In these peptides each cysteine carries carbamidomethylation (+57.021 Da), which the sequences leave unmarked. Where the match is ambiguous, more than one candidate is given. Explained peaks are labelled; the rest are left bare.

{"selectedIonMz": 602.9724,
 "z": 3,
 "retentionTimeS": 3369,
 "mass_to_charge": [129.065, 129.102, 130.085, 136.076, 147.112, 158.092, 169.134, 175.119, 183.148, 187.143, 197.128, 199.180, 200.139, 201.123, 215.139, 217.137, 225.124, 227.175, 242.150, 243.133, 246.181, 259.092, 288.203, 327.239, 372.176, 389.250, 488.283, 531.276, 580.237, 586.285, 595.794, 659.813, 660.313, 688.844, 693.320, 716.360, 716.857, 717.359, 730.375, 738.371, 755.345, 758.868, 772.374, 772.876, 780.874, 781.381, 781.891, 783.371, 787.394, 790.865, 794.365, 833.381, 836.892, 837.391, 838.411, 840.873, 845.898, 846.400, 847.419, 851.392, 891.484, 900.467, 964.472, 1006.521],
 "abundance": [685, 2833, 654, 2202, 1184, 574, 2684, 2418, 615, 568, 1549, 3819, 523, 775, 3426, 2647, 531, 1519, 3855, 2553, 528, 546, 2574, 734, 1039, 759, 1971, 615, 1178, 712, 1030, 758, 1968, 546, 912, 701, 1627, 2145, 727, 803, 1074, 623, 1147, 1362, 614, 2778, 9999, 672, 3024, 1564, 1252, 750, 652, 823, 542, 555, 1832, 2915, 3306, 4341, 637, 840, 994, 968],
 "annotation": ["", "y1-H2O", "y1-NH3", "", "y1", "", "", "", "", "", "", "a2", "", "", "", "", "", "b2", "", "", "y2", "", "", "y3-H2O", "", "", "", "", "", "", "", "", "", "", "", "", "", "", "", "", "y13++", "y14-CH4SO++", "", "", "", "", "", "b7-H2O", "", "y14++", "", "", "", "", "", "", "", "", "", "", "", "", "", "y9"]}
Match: ILACDDLDEAAKM[+15.9949]VVK - 0.90
PTMs: oxidation on M13
Intensity explained: 16%
Cleavages seen: 5 of 15
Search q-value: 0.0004
Source protein: Succinate--CoA ligase [ADP-forming] subunit beta, mitochondrial (Sucla2, Q9Z2I9)
Order not shown by the fragments: C4-L7, D8-V14
Probable second peptide in the scan: AGLLGTLEEM[+15.9949]R, charge 2, m/z 603.32; its peaks: 129.065 is b2; 175.119 is y1; 242.150 is b3; 580.237 is y4; 693.320 is y5; 794.365 is y6; 851.392 is y7; 964.472 is y8

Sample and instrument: The sample originates from Mus musculus. Enzyme: trypsin. Spectra were recorded on Q Exactive HF using HCD fragmentation.